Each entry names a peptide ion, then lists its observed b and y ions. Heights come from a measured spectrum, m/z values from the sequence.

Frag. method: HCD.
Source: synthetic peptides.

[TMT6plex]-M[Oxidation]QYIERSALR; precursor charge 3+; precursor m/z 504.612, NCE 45
175.1190 100 y1
288.2030 9 y2
301.6903 20 y5^2
359.2401 13 y3
366.2116 4 y6^2
377.2056 8 b1
422.7536 5 y7^2
446.2722 37 y4
504.2853 7 y8^2
505.2642 13 b2
568.3146 18 y9^2
602.3733 3 y5
668.3275 3 b3
669.3579 2 b9^2
731.4158 1 y6
844.4999 2 y7
1007.5632 2 y8
1135.6218 2 y9

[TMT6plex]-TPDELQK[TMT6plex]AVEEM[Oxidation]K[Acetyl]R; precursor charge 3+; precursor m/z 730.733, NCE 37
175.1190 47 y1
331.2179 100 b1
345.2245 15 y2
428.2707 24 b2
492.2599 3 y3
543.2976 49 b3
621.3025 4 y4
635.8740 29 b7^2
671.3926 41 b8^2
672.3402 26 b4
703.3871 13 y9^2
720.9268 23 b9^2
750.3451 3 y5
785.4243 44 b5
824.4505 4 y11^2
849.9694 25 b11^2
881.9640 2 y12^2
913.4828 10 b6
920.4506 3 y7
923.4871 3 b12^2
930.4904 11 y13^2
1008.5398 3 b13^2
1341.7778 3 b8

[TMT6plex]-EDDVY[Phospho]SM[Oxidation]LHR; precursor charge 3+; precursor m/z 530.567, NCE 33
156.5926 2 y2^2
175.1190 29 y1
213.1346 3 y3^2
286.6523 4 y4^2
312.1779 28 y2
330.1683 15 y5^2
359.2128 3 b1
425.2619 26 y3
451.6831 14 y6^2
474.2397 13 b2
501.2173 9 y7^2
558.7308 1 y8^2
572.2973 10 y4
589.2667 100 b3
616.2443 1 y9^2
659.3293 26 y5
688.3351 74 b4
708.2912 3 b9^2
902.3590 14 y6
931.3647 13 b5
1018.3968 5 b6
1165.4321 3 b7
1278.5162 2 b8

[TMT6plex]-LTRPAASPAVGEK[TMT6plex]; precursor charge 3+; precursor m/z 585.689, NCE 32
300.7052 18 b3^2
331.2077 3 y4^2
343.2543 6 b1
376.2757 25 y1
384.7501 4 b5^2
415.2527 28 y6^2
420.2687 9 b6^2
458.7687 4 y7^2
463.7847 36 b7^2
505.3183 16 y2
512.3110 5 b8^2
547.8296 49 b9^2
562.3398 100 y3
578.3322 4 y10^2
597.3638 44 b10^2
600.4031 6 b3
625.8746 11 b11^2
656.3828 2 y11^2
661.4082 37 y4
690.3959 24 b12^2
706.9066 11 y12^2
732.4453 16 y5
829.4981 40 y6
839.5300 4 b6
916.5301 9 y7
926.5621 11 b7
987.5672 3 y8
1094.6520 9 b9
1155.6571 8 y10
1193.7203 5 b10
1379.7844 3 b12

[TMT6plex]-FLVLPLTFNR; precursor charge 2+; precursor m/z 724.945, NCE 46
175.1190 47 y1
289.1619 8 y2
377.2386 100 b1
436.2303 8 y3
490.3227 96 b2
537.2780 7 y4
589.3911 80 b3
650.3621 2 y5
702.4752 43 b4
747.4148 15 y6
860.4988 5 y7
912.6120 2 b6
959.5673 4 y8
1072.6514 4 y9